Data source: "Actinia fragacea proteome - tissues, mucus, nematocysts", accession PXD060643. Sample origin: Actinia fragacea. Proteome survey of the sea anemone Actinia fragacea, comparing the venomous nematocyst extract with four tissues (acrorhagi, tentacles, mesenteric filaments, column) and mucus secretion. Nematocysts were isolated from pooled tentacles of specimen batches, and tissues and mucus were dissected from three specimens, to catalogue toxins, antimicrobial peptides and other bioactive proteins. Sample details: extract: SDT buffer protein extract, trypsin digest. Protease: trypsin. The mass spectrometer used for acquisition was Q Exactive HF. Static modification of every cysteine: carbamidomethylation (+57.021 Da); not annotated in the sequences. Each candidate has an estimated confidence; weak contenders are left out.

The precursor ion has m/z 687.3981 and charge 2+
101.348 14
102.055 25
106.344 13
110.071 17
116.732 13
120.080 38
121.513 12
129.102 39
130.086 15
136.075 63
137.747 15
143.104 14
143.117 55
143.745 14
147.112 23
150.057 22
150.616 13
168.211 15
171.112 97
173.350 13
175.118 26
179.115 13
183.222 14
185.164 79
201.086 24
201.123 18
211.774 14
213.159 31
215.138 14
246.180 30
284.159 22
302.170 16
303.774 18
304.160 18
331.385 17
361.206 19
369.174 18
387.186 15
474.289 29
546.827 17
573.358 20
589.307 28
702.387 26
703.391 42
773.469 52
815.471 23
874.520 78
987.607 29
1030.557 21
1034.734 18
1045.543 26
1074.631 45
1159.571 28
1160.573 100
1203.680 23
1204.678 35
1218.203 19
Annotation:
mz,ion
171.112,b2
874.520,y8
143.117,a2
773.469,y7
1074.631,y10
129.102,y1-H2O
246.180,y2
987.607,y9
474.289,y4
102.055,immonium E
147.112,y1
1203.680,y11
284.159,internal-SLT-H2O
573.358,y5
361.206,y3
369.174,b4-H2O
302.170,internal-SLT
387.186,b4
130.086,y1-NH3
Match: VAESLTSLVLDVK (near certain, 99%)
Formula: C61H108N14O21; Calculated mass: 1372.7813 Da; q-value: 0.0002; Observed mass: 1372.782 Da; Residues the ladder does not order: V1-A2, S7-L8